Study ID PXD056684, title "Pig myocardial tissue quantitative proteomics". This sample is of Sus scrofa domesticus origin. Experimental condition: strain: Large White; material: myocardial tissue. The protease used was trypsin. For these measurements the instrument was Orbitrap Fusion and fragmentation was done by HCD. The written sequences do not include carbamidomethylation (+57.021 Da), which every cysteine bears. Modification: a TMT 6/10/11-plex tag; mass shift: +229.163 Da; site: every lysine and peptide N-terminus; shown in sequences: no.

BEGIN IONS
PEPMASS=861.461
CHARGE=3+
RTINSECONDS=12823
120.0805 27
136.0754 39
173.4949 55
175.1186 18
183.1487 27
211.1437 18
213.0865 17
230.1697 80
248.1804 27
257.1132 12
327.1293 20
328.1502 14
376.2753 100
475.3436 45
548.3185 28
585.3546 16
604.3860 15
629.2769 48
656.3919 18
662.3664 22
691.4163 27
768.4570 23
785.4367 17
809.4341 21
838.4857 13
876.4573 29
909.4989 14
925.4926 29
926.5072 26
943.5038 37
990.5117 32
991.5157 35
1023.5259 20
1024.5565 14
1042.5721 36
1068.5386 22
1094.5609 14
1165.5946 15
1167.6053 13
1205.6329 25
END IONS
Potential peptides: {"LNQAEGTVYPLVDDFSEVK": "firm"}
Mods: only the fixed ones; Elemental formula: C111[13C]8H186N24[15N]2O37; Monoisotopic mass: 2581.3681 Da; Share of listed intensity explained: 59%; Bond coverage: 13 of 18; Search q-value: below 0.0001; Neutral mass: 2581.361 Da; Order not shown by the fragments: L1-Q3, G6-T7, P10-L11
Fragment assignments: y1 at 376.2753 | intact tag at 230.1697 | y2 at 475.3436 | Imm-Y at 136.0754 | b7 at 943.5038 | b8 at 1042.5721 | y16-H2O^2 at 990.5117 | b7-H2O at 925.4926 | Imm-F at 120.0805 | int PL-CO at 183.1487 | y4 at 691.4163 | b9 at 1205.6329 | y7 at 1068.5386 | int PL at 211.1437 | b4 at 656.3919 | b5 at 785.4367 | b3 at 585.3546 | y3 at 604.3860 | b8-H2O at 1024.5565 | y8 at 1167.6053 | y5 at 838.4857